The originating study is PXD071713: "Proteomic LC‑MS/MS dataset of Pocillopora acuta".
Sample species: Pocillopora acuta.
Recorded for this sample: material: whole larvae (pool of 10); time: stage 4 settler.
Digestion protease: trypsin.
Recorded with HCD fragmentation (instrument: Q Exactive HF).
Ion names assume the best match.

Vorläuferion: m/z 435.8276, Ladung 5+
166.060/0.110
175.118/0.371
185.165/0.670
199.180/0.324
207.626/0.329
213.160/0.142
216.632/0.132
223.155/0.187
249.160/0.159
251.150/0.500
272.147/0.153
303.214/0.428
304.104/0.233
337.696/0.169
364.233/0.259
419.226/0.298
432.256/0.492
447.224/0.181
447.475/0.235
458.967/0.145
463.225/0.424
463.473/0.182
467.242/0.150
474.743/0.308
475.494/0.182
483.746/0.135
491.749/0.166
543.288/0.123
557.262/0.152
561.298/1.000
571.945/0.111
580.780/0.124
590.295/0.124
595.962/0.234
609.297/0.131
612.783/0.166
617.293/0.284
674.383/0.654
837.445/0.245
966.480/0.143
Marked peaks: y1 = 175.118; y2 = 303.214; y3 = 432.256; y3^2 = 216.632; y4 = 561.298; y5 = 674.383; y5^2 = 337.696; y6 = 837.445; y6^2 = 419.226; y7 = 966.480; y7^2 = 483.746; y8^2 = 557.262; y14^3 = 617.293; b2 = 213.160; y3-H2O^2 = 207.626; y4-H2O = 543.288; y4-H2O^2 = 272.147; y7-H2O^2 = 474.743; y9-NH3^2 = 612.783; a2 = 185.165; int LH-CO = 223.155; int LH = 251.150; int ILH = 364.233
Best match: VILHLKDDQM(ox)EYLEEKR
Confidence: 0.99
Modifications: oxidation on M10
Formula: C95H155N25O31S
Mass error: -1.2 ppm
Matched intensity: 70%
Cleavages seen: 10 of 16
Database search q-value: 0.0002
Measured neutral mass: 2174.102 Da
Residues the ladder does not order: V1-I2, H4-Q9